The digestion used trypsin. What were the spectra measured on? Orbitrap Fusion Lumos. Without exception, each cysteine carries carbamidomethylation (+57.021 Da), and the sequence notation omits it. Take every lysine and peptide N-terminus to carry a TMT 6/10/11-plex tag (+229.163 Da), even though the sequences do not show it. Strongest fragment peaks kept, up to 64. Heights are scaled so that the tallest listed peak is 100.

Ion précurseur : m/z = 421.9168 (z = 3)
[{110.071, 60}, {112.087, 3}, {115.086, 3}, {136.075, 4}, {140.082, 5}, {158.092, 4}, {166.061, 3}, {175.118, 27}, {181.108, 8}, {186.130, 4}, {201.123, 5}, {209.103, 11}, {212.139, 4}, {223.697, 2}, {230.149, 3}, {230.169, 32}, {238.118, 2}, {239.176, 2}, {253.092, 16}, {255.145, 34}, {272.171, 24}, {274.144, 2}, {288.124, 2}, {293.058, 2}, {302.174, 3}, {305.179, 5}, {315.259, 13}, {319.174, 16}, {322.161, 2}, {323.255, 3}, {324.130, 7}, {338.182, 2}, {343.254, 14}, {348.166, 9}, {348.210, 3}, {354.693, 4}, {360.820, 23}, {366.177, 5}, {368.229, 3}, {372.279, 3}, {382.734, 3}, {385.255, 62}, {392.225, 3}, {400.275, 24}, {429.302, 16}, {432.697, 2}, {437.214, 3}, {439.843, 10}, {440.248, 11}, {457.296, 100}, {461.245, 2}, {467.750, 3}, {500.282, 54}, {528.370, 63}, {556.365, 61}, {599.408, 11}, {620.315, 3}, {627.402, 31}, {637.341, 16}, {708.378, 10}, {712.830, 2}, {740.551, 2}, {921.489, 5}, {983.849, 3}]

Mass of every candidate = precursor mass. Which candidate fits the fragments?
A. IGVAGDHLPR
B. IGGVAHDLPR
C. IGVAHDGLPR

B (IGGVAHDLPR). In terms of matched b and y ions, the counts are 11 for A, 17 for B and 8 for C.

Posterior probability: 99%
Ions assigned: 110.07 is imm(H) | 112.09 is imm(R-NH3) | 158.09 is y1-NH3 | 175.12 is y1 | 181.11 is internal-AH-CO | 209.10 is internal-AH | 230.17 is cleaved tag | 253.09 is internal-HD | 255.15 is y2-NH3 | 272.17 is y2 | 315.26 is a1 | 319.17 is y5++ | 324.13 is internal-AHD | 343.25 is b1 | 354.69 is y6++ | 366.18 is internal-HDL | 368.23 is y3-NH3 | 372.28 is a2 | 382.73 is b6++ | 385.26 is y3 | 400.28 is b2 | 429.30 is a3 | 437.21 is internal-AHDL | 440.25 is b7++ | 457.30 is b3 | 461.25 is y9++ | 500.28 is y4 | 528.37 is a4 | 556.37 is b4 | 599.41 is a5 | 620.32 is y5-NH3 | 627.40 is b5 | 637.34 is y5 | 708.38 is y6 | 921.49 is y9